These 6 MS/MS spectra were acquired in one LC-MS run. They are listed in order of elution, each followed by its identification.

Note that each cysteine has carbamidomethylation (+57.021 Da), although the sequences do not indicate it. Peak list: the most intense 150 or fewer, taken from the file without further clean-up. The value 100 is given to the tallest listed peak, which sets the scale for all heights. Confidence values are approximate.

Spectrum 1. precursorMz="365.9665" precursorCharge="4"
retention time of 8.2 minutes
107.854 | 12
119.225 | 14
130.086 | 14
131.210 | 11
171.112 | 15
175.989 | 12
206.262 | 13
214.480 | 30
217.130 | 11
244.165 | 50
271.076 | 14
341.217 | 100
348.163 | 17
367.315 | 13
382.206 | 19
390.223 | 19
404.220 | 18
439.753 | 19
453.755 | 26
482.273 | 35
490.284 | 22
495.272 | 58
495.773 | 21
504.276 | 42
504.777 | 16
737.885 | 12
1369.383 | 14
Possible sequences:
* RRHQQTVTIPPK: 90%
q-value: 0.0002
Peak annotations:
130.086: y1-NH3
171.112: y3 2+
244.165: y2
341.217: y3
404.220: b6 2+
453.755: b7 2+
495.272: b8-H2O 2+
495.773: b8-H2O 2+ isotope
504.276: b8 2+
504.777: b8 2+ isotope

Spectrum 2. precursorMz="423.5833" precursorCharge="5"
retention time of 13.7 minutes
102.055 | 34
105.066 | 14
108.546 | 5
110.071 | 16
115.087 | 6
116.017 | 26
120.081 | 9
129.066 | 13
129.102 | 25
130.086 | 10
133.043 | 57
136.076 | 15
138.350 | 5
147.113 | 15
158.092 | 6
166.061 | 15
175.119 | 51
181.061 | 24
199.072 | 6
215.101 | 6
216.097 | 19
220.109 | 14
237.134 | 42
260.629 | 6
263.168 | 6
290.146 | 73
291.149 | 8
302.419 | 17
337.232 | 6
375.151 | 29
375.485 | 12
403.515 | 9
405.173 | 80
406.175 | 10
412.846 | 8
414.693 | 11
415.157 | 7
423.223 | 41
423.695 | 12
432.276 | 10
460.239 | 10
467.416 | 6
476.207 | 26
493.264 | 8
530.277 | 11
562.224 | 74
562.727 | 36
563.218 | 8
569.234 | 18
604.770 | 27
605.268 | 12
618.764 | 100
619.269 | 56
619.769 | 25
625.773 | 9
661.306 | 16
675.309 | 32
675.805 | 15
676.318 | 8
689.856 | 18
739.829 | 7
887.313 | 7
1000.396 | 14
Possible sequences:
* VHKECCHGDLLECADDR: 99%
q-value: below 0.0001
Peak annotations:
102.055: imm(E)
110.071: imm(H)
133.043: imm(C(cam))
158.092: y1-NH3
175.119: y1
237.134: b2
290.146: y2
291.149: y2 isotope
337.232: a3
375.151: b9 3+
375.485: b9 3+ isotope
405.173: y3
406.175: y3 isotope
412.846: b10 3+
476.207: y4
562.224: b9 2+
562.727: b9 2+ isotope
618.764: b10 2+
619.269: b10 2+ isotope
619.769: b10 2+ 2nd isotope
675.309: b11 2+
675.805: b11 2+ isotope
739.829: b12 2+

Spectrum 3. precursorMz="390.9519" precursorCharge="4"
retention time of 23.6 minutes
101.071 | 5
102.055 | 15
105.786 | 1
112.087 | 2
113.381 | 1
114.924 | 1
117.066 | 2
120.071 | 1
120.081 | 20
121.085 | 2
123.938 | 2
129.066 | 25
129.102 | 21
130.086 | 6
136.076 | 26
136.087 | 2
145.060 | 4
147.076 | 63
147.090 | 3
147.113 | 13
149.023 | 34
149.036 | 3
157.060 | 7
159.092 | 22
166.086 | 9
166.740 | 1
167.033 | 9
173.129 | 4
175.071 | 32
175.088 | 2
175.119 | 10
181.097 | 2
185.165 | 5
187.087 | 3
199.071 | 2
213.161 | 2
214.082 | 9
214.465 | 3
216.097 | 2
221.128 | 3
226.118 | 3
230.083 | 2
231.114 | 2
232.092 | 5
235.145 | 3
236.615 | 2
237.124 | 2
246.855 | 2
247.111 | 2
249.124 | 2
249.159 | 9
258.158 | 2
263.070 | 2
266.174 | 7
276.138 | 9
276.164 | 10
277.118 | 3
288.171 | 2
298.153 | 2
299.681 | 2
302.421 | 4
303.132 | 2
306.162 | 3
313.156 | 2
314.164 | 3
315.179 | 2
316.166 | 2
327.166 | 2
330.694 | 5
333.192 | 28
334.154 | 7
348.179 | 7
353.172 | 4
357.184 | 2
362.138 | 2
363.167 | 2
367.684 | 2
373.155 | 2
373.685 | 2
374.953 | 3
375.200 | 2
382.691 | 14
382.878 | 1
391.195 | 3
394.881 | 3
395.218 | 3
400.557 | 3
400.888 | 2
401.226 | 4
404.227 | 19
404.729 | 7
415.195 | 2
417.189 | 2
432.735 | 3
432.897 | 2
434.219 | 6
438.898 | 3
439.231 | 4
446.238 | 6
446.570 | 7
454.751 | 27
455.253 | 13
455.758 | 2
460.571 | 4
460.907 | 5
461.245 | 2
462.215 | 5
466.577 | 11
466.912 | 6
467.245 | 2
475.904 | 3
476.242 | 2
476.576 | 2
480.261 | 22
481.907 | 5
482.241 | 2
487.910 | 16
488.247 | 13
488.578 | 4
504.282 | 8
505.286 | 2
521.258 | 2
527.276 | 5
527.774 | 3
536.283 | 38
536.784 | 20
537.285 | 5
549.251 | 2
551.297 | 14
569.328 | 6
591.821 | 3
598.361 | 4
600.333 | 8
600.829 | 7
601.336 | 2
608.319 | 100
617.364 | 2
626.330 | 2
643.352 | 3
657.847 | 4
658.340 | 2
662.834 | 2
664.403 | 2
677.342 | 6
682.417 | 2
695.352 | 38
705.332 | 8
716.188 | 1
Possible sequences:
* VM[+15.9949]DKYTFELSRR: 99%
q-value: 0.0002
Peak annotations:
102.055: imm(E)
112.087: imm(R-NH3)
120.081: imm(F)
121.085: imm(F) isotope
136.076: imm(Y)
175.119: y1
236.615: b4-H2O 2+
247.111: b2
266.174: y4 2+
330.694: y5 2+
362.138: b3
374.953: parent-CH4SO 4+
375.200: parent-CH4SO 4+ isotope
400.557: y9 3+
400.888: y9 3+ isotope
401.226: y3-NH3
404.227: y6 2+
404.729: y6 2+ isotope
438.898: y10 3+
446.238: y7-NH3 2+
454.751: y7 2+
455.253: y7 2+ isotope
455.758: y7 2+ 2nd isotope
487.910: y11 3+
488.247: y11 3+ isotope
488.578: y11 3+ 2nd isotope
527.276: y8-H2O 2+
527.774: y8-H2O 2+ isotope
536.283: y8 2+
536.784: y8 2+ isotope
537.285: y8 2+ 2nd isotope
591.821: y9-NH3 2+
600.333: y9 2+
643.352: y5-NH3
657.847: y10 2+
Probably mixed in: SSGAFWK, 2+, precursor 391.70. Ions: y1 147.113, b2 175.071, b3 232.092, b4 303.132, y2 333.192, y3 480.261, y4 551.297, y5 608.319, y6 695.352

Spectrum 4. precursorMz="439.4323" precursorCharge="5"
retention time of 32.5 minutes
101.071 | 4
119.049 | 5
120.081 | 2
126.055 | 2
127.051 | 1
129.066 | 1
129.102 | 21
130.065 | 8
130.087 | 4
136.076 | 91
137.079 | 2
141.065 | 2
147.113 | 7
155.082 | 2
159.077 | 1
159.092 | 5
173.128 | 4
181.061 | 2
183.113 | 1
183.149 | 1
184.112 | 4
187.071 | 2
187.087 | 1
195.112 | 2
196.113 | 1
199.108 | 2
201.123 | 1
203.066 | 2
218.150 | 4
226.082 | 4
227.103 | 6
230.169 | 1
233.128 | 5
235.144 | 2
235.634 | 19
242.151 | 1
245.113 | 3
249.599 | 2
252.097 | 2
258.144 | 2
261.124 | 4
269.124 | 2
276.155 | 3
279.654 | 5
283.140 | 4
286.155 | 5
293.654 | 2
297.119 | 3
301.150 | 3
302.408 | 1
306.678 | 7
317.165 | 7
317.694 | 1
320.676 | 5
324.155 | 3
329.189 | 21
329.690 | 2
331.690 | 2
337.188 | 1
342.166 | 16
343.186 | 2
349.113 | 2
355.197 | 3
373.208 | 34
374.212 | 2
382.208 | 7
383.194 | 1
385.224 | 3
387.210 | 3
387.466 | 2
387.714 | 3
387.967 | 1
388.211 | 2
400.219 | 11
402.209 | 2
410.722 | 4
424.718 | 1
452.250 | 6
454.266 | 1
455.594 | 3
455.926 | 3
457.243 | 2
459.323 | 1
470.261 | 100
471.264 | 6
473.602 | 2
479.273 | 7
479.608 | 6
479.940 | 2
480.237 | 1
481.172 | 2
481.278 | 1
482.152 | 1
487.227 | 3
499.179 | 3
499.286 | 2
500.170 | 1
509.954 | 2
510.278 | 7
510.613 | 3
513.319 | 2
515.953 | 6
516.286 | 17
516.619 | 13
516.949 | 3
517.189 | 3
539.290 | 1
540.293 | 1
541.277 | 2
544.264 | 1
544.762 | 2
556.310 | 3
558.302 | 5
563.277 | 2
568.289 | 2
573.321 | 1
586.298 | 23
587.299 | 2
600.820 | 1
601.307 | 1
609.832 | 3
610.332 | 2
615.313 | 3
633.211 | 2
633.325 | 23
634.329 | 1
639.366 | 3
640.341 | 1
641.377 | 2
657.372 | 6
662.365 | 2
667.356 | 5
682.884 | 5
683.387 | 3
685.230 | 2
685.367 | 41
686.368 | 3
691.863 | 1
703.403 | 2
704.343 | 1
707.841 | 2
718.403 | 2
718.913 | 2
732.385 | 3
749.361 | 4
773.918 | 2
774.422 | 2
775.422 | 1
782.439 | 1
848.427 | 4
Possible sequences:
* ENADSLQASLRPHADELKAK: 90%
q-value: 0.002
Peak annotations:
101.071: imm(Q)
129.102: y1-H2O
130.087: y1-NH3
147.113: y1
201.123: y2-NH3
218.150: y2
226.082: b2-H2O
230.169: y4 2+
297.119: b3-H2O
387.714: y7 2+
455.594: y12 3+
455.926: y12 3+ isotope
459.323: y4
479.273: y13 3+
479.608: y13 3+ isotope
479.940: y13 3+ 2nd isotope
499.179: b5-H2O
500.170: b5-NH3
517.189: b5
639.366: y11 2+
682.884: y12 2+
683.387: y12 2+ isotope
703.403: y6
718.403: y13 2+
773.918: y14-NH3 2+
774.422: y7
775.422: y7 isotope
782.439: y14 2+
Probably mixed in: GDKVWVYPPEK, 3+, precursor 439.90. Ions: y2 276.155, b3 301.150, y3 373.208, b4 400.219, y4 470.261, b5 586.298, y5 633.325, b6 685.367, b7 848.427

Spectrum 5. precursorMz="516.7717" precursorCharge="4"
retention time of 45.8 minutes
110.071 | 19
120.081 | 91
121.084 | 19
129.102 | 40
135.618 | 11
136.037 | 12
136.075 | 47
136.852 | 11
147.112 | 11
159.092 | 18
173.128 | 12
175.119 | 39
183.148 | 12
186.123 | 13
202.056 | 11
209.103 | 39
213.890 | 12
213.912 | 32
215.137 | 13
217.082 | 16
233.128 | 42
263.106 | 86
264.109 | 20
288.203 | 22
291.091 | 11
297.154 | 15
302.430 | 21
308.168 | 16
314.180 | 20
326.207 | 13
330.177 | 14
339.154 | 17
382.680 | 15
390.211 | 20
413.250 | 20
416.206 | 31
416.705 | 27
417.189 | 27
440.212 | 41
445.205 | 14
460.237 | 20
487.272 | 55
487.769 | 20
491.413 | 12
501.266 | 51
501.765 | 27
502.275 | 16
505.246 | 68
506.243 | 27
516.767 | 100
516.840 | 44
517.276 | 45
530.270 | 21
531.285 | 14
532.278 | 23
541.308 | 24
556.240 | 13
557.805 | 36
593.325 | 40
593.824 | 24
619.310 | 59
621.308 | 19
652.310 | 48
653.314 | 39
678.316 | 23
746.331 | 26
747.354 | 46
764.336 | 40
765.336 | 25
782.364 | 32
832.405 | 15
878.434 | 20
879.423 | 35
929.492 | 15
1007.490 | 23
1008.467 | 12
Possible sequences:
* AHVDALRTHLAPYSDELR: 99%
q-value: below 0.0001
Peak annotations:
110.071: imm(H)
136.075: imm(Y)
175.119: y1
209.103: b2
288.203: y2
308.168: b3
382.680: y6-H2O 2+
440.212: y7 2+
501.266: b9 2+
501.765: b9 2+ isotope
516.767: parent 4+
532.278: y4
557.805: b10 2+
593.325: b11 2+
593.824: b11 2+ isotope
619.310: y5
782.364: y6
879.423: y7

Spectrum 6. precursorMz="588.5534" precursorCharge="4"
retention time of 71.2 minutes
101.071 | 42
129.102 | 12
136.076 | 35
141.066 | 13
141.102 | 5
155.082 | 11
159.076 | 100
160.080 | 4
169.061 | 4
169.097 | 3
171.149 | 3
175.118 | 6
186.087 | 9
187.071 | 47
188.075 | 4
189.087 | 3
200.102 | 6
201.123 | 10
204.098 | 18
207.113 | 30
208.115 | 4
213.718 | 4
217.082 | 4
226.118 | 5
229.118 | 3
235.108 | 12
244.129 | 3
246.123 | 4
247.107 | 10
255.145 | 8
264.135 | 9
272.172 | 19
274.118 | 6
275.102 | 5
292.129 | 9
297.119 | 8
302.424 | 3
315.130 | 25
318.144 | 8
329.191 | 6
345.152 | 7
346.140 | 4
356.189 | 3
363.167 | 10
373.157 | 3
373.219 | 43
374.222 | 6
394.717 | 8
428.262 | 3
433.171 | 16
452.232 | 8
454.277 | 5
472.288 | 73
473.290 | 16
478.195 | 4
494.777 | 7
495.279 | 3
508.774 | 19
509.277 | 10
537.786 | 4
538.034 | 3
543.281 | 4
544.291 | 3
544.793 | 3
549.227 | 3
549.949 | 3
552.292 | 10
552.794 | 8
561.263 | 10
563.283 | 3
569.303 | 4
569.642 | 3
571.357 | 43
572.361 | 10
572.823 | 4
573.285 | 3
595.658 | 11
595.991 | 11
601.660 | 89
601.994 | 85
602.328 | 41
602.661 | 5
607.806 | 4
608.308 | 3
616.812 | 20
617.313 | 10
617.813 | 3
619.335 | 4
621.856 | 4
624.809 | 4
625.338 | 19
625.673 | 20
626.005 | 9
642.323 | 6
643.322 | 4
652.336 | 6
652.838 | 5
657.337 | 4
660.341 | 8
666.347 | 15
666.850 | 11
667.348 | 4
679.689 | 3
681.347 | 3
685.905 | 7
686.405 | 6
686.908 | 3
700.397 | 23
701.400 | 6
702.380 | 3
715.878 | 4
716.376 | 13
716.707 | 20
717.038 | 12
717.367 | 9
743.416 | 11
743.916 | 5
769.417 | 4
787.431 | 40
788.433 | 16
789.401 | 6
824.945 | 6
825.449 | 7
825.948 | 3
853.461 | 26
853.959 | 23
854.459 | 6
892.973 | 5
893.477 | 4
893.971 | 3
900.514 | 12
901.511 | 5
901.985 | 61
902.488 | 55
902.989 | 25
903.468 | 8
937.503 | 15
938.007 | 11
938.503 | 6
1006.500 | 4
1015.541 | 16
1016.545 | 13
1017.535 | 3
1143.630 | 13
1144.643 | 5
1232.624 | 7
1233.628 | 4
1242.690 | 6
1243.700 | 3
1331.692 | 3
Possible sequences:
* DAQYAPGYDKVKDISEVVTPR: 99%
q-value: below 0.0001
Peak annotations:
101.071: imm(Q)
136.076: imm(Y)
141.102: internal AP-CO
155.082: internal PG
159.076: a2
160.080: a2 isotope
169.061: b2-H2O
169.097: internal AP
175.118: y1
187.071: b2
188.075: b2 isotope
189.087: internal SE-CO
200.102: internal AQ
201.123: internal IS
207.113: internal YA-CO
208.115: internal YA-CO isotope
217.082: internal SE
226.118: internal APG
229.118: internal DI
235.108: internal YA
244.129: internal DK
255.145: y2-NH3
264.135: internal QY-CO
272.172: y2
292.129: internal QY
297.119: b3-H2O
315.130: b3
318.144: internal PGY
356.189: y3-NH3
363.167: internal AQY
373.219: y3
374.222: y3 isotope
433.171: internal PGYD
454.277: y4-H2O
472.288: y4
473.290: y4 isotope
478.195: b4
549.227: b5
561.263: internal PGYDK
569.303: y15 3+
569.642: y15 3+ isotope
571.357: y5
572.361: y5 isotope
601.660: y16 3+
601.994: y16 3+ isotope
602.328: y16 3+ 2nd isotope
602.661: y16 3+ 3rd isotope
621.856: y11 2+
625.338: y17 3+
625.673: y17 3+ isotope
626.005: y17 3+ 2nd isotope
679.689: y18 3+
685.905: y12 2+
686.405: y12 2+ isotope
686.908: y12 2+ 2nd isotope
700.397: y6
701.400: y6 isotope
743.416: y13 2+
743.916: y13 2+ isotope
769.417: y7-H2O
787.431: y7
788.433: y7 isotope
824.945: y14 2+
825.449: y14 2+ isotope
825.948: y14 2+ 2nd isotope
853.461: y15 2+
853.959: y15 2+ isotope
854.459: y15 2+ 2nd isotope
892.973: y16-H2O 2+
893.477: y16-H2O 2+ isotope
893.971: y16-H2O 2+ 2nd isotope
900.514: y8
901.511: y8 isotope
901.985: y16 2+
902.488: y16 2+ isotope
902.989: y16 2+ 2nd isotope
937.503: y17 2+
938.007: y17 2+ isotope
938.503: y17 2+ 2nd isotope
1015.541: y9
1016.545: y9 isotope
1143.630: y10
1144.643: y10 isotope

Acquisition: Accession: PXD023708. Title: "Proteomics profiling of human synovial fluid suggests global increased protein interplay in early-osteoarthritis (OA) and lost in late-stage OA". The sample is from Homo sapiens. The study profiles the synovial fluid proteome of patients with late-stage knee osteoarthritis (arthroplasty), early knee osteoarthritis (arthroscopy for degenerative meniscal tear) and deceased controls without knee osteoarthritis. It examines differential expression and protein co-expression across the groups. Samples were measured mainly by data-independent acquisition, with some data-dependent runs. Hyaluronidase treatment, MARS Hu7 depletion, reduction/alkylation, ethanol precipitation, trypsin digestion, 30 kDa filter and C18 cleanup, iRT spike-in; EASY-nLC 1000 nano C18 125 min gradient on Q Exactive HF-X, DIA and DDA. Experimental condition: material: synovial fluid; clinical group: knee osteoarthritis. The protease used was trypsin. Run on Q Exactive HF-X, fragmented with HCD.